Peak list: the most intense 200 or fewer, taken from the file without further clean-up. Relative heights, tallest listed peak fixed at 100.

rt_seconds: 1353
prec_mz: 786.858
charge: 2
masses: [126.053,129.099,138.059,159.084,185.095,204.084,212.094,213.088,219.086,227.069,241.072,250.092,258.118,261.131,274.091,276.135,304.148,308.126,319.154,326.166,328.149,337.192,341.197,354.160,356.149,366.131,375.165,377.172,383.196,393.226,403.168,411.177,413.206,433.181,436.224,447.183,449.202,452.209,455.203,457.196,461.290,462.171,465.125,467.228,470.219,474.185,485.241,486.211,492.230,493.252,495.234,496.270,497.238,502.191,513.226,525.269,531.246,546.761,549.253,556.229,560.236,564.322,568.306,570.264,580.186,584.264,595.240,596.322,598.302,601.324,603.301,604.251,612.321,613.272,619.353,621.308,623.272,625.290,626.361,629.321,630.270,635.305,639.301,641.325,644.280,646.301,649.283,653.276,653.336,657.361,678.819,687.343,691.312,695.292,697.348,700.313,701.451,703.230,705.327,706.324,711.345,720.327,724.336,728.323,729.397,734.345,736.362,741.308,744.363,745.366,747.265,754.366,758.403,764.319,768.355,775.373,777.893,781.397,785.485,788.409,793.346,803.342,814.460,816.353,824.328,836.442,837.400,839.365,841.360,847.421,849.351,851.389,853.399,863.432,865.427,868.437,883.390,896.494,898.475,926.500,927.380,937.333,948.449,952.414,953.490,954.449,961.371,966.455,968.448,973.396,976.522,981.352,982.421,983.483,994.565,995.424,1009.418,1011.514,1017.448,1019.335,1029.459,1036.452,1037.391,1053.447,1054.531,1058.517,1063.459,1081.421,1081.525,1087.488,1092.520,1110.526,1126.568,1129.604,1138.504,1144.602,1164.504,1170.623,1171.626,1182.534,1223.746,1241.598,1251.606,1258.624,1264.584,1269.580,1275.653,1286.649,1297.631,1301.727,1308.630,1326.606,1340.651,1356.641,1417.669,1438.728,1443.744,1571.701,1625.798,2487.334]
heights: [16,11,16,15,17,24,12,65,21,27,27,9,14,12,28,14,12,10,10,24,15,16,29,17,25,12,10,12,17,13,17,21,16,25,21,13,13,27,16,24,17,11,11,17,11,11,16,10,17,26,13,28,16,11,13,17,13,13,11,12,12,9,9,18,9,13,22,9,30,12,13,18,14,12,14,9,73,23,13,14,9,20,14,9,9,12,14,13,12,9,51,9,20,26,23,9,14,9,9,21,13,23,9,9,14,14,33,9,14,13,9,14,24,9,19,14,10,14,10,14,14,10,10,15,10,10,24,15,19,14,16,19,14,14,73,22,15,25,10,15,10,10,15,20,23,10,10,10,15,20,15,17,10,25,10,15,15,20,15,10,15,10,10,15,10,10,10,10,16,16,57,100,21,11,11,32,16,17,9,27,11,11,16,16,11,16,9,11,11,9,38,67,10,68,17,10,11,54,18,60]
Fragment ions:
- 304.15: y3
- 492.23: y5
- 621.31: y6
- 734.35: y7
- 436.22: y8++
- 1087.49: y10
- 1356.64: y13
- 678.82: y13++
- 736.36: y14++
- 486.21: b5
- 839.37: b8
- 952.41: b9
- 1081.53: b10
- 1182.53: b11
- 1269.58: b12
- 635.31: b12++
- 1326.61: b13
- 720.33: b14++
- 853.40: y8-H2O
- 1126.57: y11-H2O
- 1241.60: y12-H2O
- 411.18: b8-H2O++
- 1063.46: b10-H2O
- 1164.50: b11-H2O
- 1251.61: b12-H2O
- 1308.63: b13-H2O
- 711.35: b14-H2O++
Peptide matches: {"TDPDGICHIETSGLD": 0.99}
Mods: none
Theoretical neutral mass: 1571.6774 Da
Intensity explained: 17%
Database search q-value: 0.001
Protein's organism: Homo sapiens
Neutral mass: 1571.701 Da
Residues whose order the peaks leave open: P3-G5, I6-C7

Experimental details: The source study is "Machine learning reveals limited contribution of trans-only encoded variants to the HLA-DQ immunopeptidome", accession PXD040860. Material from Homo sapiens was analysed. The sample: run type: fraction series; strain: IHW09075; material: HLA-homozygous B lymphoblastoid cells; medium: RPMI with 15% fetal bovine serum and sodium pyruvate; extract: HLA-DQ-bound peptides (SPVL3 antibody affinity eluate); fraction: RP-HPLC fraction 20. The spectra come from peptides that were not subjected to protease digestion. Spectra from TripleTOF 5600.